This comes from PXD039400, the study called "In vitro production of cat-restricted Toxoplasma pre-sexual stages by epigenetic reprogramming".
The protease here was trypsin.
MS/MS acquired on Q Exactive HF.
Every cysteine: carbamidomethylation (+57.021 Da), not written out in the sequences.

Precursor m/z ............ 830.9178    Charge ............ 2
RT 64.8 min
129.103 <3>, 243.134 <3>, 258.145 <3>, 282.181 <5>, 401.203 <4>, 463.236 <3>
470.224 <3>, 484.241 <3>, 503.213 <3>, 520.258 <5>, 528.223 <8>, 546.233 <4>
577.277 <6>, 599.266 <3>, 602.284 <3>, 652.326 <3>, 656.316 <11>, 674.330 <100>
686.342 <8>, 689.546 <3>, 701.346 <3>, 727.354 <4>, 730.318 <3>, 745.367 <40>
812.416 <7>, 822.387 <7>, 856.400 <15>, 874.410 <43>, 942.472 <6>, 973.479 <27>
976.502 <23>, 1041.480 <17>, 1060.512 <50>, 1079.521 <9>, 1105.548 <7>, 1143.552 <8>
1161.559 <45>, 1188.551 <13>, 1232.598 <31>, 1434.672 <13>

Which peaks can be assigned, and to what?
- 129.103: y1-H2O
- 243.134: LE internal
- 258.145: y2-NH3
- 282.181: b3-H2O
- 401.203: SLEA internal
- 463.236: y4
- 520.258: y5
- 528.223: PGGGMQ internal
- 577.277: y6
- 674.330: y7
- 745.367: y8
- 856.400: y9-H2O
- 874.410: y9
- 973.479: y10
- 1060.512: y11
- 1143.552: y12-H2O
- 1161.559: y12
- 1232.598: y13

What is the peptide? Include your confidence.
VSLEATSVEAPGGGMQK (0.99)
Probably mixed in: KVEEAEPEEFVVEK [z=2] - b6 686.342, y8 976.502, b9 1041.480, y9 1105.548, b10 1188.551, y12 1434.672